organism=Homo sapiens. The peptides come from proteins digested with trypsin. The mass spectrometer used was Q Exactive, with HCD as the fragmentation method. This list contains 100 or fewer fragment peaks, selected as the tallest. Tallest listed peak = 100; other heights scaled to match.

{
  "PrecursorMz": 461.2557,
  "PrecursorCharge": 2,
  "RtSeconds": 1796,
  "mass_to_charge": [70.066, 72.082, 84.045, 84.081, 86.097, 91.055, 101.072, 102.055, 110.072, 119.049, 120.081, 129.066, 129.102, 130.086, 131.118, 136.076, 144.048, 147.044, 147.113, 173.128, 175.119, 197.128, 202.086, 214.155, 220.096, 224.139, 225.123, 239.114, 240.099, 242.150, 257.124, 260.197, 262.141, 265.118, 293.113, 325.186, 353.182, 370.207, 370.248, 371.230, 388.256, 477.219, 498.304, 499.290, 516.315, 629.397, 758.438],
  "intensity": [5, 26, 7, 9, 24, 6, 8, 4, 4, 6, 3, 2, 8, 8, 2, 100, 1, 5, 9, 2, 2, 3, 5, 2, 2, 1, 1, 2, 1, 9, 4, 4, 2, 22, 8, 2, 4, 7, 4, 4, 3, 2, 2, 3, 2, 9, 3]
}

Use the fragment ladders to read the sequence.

The neutral mass of the precursor (m/z 461.2557, 2+) is 920.497 Da.

y series from the C-terminal end, starting value H2O + H+ (19.018):
y1 147.113: +128.095 = K
y2 260.197: +113.084 = L/I
y3 388.256: +128.059 = Q
y4 516.315: +128.059 = Q
y5 629.397: +113.082 = L/I
y6 758.438: +129.041 = E
Final y -> MH+: 163.07 = Y

The peptide that matches is YELQQIK, with a calculated mass of 920.497 Da. The ladders do not distinguish L from I.

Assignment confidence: very strong
Peak assignments: {"84.045": "imm(E-H2O)", "84.081": "imm(K-NH3)", "86.097": "imm(L/I)", "101.072": "imm(Q)", "102.055": "imm(E)", "129.102": "y1-H2O", "130.086": "y1-NH3", "136.076": "imm(Y)", "147.113": "y1", "214.155": "internal LQ-CO", "242.150": "internal LQ", "257.124": "internal QQ", "260.197": "y2", "265.118": "a2", "293.113": "b2", "370.207": "internal LQQ", "370.248": "y3-H2O", "371.230": "y3-NH3", "388.256": "y3", "498.304": "y4-H2O", "499.290": "y4-NH3", "516.315": "y4", "629.397": "y5", "758.438": "y6"}